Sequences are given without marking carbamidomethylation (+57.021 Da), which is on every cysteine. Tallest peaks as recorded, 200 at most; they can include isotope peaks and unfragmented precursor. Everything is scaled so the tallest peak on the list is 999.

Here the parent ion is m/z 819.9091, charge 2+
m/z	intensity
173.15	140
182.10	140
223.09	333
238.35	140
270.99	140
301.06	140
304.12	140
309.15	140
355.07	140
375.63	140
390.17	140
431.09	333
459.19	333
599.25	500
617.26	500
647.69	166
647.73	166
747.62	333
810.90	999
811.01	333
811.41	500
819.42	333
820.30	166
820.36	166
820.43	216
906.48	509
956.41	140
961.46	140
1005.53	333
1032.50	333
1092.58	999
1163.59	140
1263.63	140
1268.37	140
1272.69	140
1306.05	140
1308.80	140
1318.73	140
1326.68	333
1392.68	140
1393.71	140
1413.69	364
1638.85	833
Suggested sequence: QPSYASVSSQQTTVR
Estimated probability: 90%
Next best: nothing close
PTMs: none
Formula: C68H111N21O26
Theoretical neutral mass: 1637.8009 Da
Precursor mass error: +1.7 ppm
Explained intensity: 38%
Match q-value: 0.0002
Measured neutral mass: 1637.804 Da
Labelled peaks:
906.48: y8
1005.53: y9
1092.58: y10
1163.59: y11
1326.68: y12
1413.69: y13
459.19: b4-17
617.26: b6-17
810.90: parent-18^2

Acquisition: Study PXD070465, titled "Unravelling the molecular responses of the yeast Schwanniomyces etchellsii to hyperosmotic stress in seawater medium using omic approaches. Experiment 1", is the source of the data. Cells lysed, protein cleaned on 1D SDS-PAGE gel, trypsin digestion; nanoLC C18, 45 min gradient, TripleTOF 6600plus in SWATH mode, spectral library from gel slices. Recorded for this sample: organism: Schwanniomyces etchellsii; strain: CECT 11406; material: yeast cells. Peptides were generated by digestion with trypsin. For these measurements the instrument was TripleTOF 6600+.